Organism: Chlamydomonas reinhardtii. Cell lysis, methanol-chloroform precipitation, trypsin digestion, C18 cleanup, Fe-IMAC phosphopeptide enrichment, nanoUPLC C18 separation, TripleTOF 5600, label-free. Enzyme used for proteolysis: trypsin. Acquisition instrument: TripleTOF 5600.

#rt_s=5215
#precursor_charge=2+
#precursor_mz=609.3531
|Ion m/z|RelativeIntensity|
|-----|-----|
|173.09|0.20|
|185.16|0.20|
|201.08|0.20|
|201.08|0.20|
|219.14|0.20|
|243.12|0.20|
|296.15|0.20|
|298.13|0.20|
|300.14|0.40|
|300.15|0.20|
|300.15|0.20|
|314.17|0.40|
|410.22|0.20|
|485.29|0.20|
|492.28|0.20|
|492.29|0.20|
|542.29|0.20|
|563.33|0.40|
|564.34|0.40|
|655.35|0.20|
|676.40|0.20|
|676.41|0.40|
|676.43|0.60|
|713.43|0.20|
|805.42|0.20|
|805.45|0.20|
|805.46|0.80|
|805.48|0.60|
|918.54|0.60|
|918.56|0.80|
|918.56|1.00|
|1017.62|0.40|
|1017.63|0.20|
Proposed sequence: AEVLELAAVFR
Conf.: almost certain, 99%
Modifications: none; Molecular formula: C56H92N14O16; Theoretical neutral mass: 1216.6816 Da; Mass error: +8.3 ppm; Share of listed intensity explained: 33%; Backbone bonds with an ion: 6 of 10; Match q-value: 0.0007; Taxon: Chlamydomonas reinhardtii; Neutral mass: 1216.692 Da; Residues the ladder does not order: A1-E2, A8-R11
Marked peaks:
492.29  y4+
563.33  y5+
676.41  y6+
805.46  y7+
918.54  y8+
1017.62  y9+
201.08  b2+
300.15  b3+
542.29  b5+
655.35  b6+